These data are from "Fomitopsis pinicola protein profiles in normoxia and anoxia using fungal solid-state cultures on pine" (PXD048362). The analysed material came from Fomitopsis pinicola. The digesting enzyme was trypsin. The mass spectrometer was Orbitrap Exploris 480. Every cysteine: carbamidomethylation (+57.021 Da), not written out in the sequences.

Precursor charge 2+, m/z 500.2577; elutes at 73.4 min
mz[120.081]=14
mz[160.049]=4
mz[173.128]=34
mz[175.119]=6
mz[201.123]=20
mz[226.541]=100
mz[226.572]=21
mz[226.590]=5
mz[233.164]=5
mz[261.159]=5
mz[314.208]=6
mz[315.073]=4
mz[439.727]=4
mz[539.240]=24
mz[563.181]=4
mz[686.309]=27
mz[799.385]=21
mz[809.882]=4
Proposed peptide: SLLFFGCR - 99%
Mods: only the fixed ones; Bonds covered: 4 of 7; Residues the ladder does not order: S1-L2, F5-C7
What each peak is:
y1: 175.119
y4: 539.240
y5: 686.309
y6: 799.385
b2: 201.123
b3: 314.208
a2: 173.128
internal LF-CO: 233.164
internal LF: 261.159
Imm-F: 120.081